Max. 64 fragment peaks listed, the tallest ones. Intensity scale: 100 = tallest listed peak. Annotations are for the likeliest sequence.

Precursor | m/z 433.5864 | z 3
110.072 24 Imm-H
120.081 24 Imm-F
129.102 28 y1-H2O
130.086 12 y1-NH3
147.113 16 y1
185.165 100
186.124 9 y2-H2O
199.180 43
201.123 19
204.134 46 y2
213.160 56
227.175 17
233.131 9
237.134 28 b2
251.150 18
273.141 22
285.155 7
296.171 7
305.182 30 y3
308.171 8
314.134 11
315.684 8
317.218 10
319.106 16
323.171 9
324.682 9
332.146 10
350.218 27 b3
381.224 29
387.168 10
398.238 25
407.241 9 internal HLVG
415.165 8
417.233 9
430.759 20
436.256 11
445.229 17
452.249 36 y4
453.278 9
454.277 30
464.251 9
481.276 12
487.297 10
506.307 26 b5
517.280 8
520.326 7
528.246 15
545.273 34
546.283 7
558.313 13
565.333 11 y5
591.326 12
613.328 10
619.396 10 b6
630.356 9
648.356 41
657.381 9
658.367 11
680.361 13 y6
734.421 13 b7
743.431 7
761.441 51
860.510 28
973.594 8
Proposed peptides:
#1 VHLVGIDIFTGK - very high, 99%
Mods: none
Theoretical neutral mass: 1297.7394 Da
Matched intensity: 30%
Bonds covered: 9 of 11
Stretches of unproven order: V1-H2, V4-G5
Probable co-eluting peptide: LLGNM[Oxidation]IVIVLGHHLGK (4+), giving 227.175 -> b2 | 317.218 -> y3 | 398.238 -> b4 | 454.277 -> y4 | 545.273 -> b5 | 648.356 -> y6 | 761.441 -> y7 | 860.510 -> y8 | 973.594 -> y9

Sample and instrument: The sample originates from Mus musculus. Sample conditions: genotype: wild type; material: spleen; extract: integral membrane fraction (carbonate-extracted); time: adult. Protease used: trypsin.